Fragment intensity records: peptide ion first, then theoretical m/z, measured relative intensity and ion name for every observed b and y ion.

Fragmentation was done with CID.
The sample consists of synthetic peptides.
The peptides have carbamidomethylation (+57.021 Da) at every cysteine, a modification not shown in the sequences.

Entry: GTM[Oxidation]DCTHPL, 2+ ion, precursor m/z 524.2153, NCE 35
159.076	17	b2
229.155	118	y2
234.134	1	y4++
306.112	29	b3
314.150	3	y5++
366.214	113	y3
410.142	8	b7++
421.139	64	b4
445.181	999	y7++
458.668	92	b8++
467.261	136	y4
495.705	83	y8++
581.169	58	b5
627.292	111	y5
682.217	40	b6
742.319	289	y6
819.276	110	b7
889.354	120	y7
916.329	3	b8

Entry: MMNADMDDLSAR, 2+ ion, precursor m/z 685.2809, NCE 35
246.156	95	y2
263.088	162	b2
333.188	235	y3
377.131	195	b3
404.187	10	y7++
446.272	167	y4
448.168	189	b4
461.700	5	y8++
497.219	63	y9++
554.240	238	y10++
561.299	192	y5
563.195	247	b5
619.761	225	y11++
676.326	978	y6
694.236	58	b6
807.367	503	y7
809.263	111	b7
922.393	924	y8
924.290	107	b8
993.431	408	y9
1037.374	141	b9
1107.474	999	y10
1124.406	65	b10
1195.443	31	b11
1238.514	45	y11

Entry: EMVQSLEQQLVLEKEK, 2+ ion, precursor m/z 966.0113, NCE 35
276.155	16	y2
360.159	41	b3
404.250	169	y3
488.217	37	b4
533.293	185	y4
575.249	61	b5
622.348	66	y10++
646.377	519	y5
688.333	42	b6
722.406	433	y12++
745.445	298	y6
786.436	243	y13++
817.376	149	b7
828.437	38	b14++
835.970	999	y14++
858.529	231	y7
901.490	165	y15++
945.435	205	b8
986.588	143	y8
1073.493	67	b9
1114.647	290	y9
1186.577	135	b10
1243.689	558	y10
1285.646	141	b11
1356.773	214	y11
1398.730	79	b12
1443.805	397	y12
1527.772	57	b13
1571.864	78	y13
1655.867	10	b14
1670.932	20	y14
1784.910	66	b15